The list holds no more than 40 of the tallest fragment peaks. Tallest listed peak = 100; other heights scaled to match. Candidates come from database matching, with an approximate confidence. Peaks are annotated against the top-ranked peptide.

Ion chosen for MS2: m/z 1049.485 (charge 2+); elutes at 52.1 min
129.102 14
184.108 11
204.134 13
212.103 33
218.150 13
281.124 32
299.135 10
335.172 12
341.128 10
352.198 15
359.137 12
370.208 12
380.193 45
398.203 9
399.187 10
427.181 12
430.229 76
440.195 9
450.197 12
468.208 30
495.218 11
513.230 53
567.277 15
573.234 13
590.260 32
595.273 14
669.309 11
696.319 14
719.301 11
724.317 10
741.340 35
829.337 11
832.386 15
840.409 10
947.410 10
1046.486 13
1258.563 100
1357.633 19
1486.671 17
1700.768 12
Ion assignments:
218.150	y2 +AK
430.229	y4 +PD
590.260	y5 +C[+57.0215]
719.301	y6 +E
832.386	y7 +L
947.410	y8 +D
1046.486	y9 +V
1258.563	y11 +PD
1357.633	y12 +V
1486.671	y13 +E
1700.768	y15 +DV
212.103	b2 +[+57.0215]-GP
299.135	b3 +S
398.203	b4 +V
513.230	b5 +D
741.340	b7 +VE
840.409	b8 +V
129.102	y1-H2O
573.234	y5-NH3
281.124	b3-H2O
380.193	b4-H2O
495.218	b5-H2O
184.108	a2
370.208	a4
399.187	int(PSVD)
427.181	int(PDVD)
669.309	int(PDVDLE)
Possible peptides:
1. [+57.0215]-GPSVDVEVPDVDLEC[+57.0215]PDAK, weak

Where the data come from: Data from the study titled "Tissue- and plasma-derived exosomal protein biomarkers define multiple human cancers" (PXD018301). The study's record names Homo sapiens and Mus musculus. The sample: strain: 4T1 (breast cancer cell line); material: exosomes from cell culture supernatant; extract: sequential ultracentrifugation, tryptic digest. The digestion used trypsin. For these spectra the fragmentation method was HCD.